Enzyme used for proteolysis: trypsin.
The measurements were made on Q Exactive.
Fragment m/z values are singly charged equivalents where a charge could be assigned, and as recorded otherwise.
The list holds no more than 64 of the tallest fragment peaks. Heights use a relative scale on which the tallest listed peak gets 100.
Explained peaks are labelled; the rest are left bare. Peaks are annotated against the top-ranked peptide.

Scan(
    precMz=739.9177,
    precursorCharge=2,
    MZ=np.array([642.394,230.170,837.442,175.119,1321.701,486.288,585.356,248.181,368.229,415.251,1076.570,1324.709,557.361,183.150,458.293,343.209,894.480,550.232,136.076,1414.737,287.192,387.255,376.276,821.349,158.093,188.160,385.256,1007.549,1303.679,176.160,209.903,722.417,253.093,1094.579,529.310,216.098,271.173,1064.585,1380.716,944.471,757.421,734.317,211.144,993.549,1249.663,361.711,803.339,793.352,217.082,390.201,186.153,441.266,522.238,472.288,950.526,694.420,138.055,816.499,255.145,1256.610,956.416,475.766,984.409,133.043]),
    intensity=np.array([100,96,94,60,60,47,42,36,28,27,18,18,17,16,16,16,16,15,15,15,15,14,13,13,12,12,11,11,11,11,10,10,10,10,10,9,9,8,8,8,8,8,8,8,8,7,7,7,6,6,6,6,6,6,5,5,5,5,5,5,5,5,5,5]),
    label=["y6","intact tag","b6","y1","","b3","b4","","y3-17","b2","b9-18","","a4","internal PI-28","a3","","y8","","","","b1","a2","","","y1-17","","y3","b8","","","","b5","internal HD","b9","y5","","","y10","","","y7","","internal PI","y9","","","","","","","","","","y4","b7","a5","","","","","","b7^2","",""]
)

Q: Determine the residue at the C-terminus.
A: Arginine, written R.

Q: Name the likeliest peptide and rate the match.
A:
* [TMT6plex]-GQAVHDIGSPIR (99%)

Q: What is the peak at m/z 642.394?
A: That peak, m/z 642.394, is y6: the last 6 residues (IGSPIR), charge 1+.

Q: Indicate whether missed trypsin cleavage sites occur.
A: Missed cleavages: none.

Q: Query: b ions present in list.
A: b1, b2, b3, b4, b5, b6, b7, b8 and b9.